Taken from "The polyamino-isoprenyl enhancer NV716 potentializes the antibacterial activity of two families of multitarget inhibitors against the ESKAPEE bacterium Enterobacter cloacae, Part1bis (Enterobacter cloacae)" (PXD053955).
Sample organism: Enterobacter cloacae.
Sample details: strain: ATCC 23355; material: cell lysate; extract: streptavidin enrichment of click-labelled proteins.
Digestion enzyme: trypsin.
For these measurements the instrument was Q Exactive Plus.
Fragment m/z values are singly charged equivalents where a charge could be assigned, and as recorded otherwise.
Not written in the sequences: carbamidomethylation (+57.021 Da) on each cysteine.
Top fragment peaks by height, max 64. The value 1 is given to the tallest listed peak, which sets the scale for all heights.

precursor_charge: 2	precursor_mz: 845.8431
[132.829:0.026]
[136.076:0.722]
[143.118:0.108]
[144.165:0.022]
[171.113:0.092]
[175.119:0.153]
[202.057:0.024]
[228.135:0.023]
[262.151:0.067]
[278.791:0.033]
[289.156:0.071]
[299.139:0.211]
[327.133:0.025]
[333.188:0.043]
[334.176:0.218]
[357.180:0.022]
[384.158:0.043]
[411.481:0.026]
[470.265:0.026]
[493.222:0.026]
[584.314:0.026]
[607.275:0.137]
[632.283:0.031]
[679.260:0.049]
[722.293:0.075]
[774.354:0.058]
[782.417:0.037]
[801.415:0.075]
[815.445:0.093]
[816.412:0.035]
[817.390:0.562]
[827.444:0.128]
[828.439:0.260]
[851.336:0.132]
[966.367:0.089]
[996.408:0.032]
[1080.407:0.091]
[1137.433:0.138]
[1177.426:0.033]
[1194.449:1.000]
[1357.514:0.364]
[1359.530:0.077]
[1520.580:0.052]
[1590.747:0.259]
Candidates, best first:
  AVYYGGNDEDNCASR (secure)
PTMs: only the fixed ones | Precursor mass error: +1.6 ppm | Explained intensity: 64% | Stretches of unproven order: A1-V2, D10-N11
Marked peaks: 175.12 [y1+] | 262.15 [y2+] | 333.19 [y3+] | 493.22 [y4+] | 722.29 [y6+] | 851.34 [y7+] | 966.37 [y8+] | 1080.41 [y9+] | 1137.43 [y10+] | 1194.45 [y11+] | 1357.51 [y12+] | 679.26 [y12++] | 1520.58 [y13+] | 171.11 [b2+] | 334.18 [b3+] | 1177.43 [y11-NH3+] | 143.12 [a2+] | 299.14 [internal YY-CO] | 327.13 [internal YY] | 384.16 [internal YYG] | 136.08 [imm. Y]